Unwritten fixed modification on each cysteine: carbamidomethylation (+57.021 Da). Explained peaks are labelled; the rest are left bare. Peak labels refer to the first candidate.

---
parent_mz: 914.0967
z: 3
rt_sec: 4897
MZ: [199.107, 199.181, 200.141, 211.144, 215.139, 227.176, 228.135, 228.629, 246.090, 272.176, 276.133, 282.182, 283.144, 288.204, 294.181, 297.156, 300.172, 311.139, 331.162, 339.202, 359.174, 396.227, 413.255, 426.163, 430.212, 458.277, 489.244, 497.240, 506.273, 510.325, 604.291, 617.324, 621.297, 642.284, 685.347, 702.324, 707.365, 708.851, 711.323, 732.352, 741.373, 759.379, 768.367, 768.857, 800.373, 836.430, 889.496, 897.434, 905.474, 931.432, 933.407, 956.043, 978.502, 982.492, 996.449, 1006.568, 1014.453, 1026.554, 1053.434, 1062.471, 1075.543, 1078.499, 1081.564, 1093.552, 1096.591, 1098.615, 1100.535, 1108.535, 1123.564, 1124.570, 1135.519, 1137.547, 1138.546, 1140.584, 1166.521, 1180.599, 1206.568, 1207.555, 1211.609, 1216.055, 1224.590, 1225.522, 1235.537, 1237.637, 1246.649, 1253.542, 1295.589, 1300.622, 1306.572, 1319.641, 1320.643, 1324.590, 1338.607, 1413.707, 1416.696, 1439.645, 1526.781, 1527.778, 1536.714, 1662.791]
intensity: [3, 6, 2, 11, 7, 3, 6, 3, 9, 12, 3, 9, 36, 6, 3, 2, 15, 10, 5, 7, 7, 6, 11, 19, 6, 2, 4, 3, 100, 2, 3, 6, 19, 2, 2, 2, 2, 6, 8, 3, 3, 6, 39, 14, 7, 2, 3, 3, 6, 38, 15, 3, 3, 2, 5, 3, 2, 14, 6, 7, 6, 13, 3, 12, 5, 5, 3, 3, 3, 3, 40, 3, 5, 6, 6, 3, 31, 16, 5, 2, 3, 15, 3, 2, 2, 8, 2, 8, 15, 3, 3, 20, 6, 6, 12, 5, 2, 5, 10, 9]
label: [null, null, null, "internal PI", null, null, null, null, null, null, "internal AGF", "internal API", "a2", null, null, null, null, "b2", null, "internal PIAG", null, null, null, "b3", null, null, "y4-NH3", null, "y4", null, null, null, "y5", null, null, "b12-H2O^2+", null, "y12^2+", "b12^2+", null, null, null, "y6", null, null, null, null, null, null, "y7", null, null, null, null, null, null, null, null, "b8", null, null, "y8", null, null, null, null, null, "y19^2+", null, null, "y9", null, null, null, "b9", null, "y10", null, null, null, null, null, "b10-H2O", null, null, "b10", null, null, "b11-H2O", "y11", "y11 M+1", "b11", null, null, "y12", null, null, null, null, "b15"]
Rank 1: FYDVFEDHLSAPIAGFYFDPYAR
Assignment confidence: 99%
Other contenders: none
Calculated monoisotopic mass: 2739.2646 Da; Intensity explained: 56%; Bond coverage: 15 of 22; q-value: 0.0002; Source protein: Peptidase M3A/M3B catalytic domain-containing protein (PSYICH_LOCUS12174, A0A9P0CY59); Position in protein: 431-453; Taxon: Psylliodes chrysocephalus; Observed mass: 2739.268 Da; Stretches of unproven order: F1-Y2, F5-H8, P20-R23

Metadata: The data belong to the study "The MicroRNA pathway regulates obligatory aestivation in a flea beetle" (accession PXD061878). The sample analysed here came from Psylliodes chrysocephalus. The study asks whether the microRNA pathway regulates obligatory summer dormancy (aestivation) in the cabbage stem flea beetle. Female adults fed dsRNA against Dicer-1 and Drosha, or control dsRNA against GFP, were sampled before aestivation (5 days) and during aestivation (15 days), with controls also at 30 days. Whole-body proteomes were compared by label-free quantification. Experimental condition: material: whole body, adult females (pool of 4). Enzymatic digestion was performed using trypsin. Fragmentation by HCD; spectra measured on Q Exactive.